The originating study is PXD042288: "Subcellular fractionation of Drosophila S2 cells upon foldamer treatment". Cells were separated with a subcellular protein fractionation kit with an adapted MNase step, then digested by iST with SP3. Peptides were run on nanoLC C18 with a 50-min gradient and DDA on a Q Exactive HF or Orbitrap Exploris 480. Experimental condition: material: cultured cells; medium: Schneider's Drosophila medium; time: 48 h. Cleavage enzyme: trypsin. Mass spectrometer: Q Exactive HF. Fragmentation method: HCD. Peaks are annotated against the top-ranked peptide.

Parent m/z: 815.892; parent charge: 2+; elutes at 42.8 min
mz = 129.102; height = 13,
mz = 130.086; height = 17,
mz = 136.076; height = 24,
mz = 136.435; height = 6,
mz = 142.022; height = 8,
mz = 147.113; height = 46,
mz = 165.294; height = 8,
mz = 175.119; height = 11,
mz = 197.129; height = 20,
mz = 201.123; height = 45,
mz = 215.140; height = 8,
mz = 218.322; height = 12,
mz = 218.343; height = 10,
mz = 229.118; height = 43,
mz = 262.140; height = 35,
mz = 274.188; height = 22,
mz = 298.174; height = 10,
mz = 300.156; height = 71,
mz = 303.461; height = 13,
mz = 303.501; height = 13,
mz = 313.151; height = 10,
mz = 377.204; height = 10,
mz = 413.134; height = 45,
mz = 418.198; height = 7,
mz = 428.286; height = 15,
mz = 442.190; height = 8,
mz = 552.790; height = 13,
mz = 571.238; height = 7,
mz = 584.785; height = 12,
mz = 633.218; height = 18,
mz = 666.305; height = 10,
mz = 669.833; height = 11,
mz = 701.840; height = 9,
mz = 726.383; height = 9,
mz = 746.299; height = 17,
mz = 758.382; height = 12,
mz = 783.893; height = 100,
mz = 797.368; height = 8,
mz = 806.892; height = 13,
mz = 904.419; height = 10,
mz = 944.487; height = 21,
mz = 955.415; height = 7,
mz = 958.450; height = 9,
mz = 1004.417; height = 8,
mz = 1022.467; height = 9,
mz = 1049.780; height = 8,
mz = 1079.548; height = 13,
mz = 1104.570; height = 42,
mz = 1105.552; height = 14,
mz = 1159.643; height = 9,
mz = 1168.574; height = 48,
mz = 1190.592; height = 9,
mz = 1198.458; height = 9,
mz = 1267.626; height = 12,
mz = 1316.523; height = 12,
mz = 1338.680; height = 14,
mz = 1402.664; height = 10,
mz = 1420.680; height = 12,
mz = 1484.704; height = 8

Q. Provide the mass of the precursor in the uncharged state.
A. It is 1629.769 Da, since (m/z − 1.00728) × 2 gives that value.

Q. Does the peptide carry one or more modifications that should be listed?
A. Yes. What should be reported: oxidation on M10.

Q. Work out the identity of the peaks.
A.
147.113,y1 +K
377.204,y3 +TE
1168.574,y9
584.785,y9^2
1402.664,y11 +AY
701.840,y11^2
758.382,y12^2 +I
229.118,b2 +DI
300.156,b3 +A
944.487,b8
129.102,y1-18
130.086,y1-17
1104.570,y9-64
552.790,y9-64^2
1338.680,y11-64
726.383,y12-64^2
1190.592,b10-64
1420.680,b12-64
201.123,a2
783.893,prec-64^2
806.892,prec-18^2
136.076,imm(Y)

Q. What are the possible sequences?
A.
1. DIAYPLRDYM(ox)TEK | very strong, 99%

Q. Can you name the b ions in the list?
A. b2, b3 and b8.

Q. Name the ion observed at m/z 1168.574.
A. The peak at m/z 1168.574 comes from y9, that is, the last 9 residues (PLRDYMTEK), charge 1+.

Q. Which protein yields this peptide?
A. Failed axon connections (fax, Q95RI5), residues 319 to 331; it is shared, with other genes numbering 1.

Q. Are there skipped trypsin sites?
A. Missed cleavage count: 1; located after R7.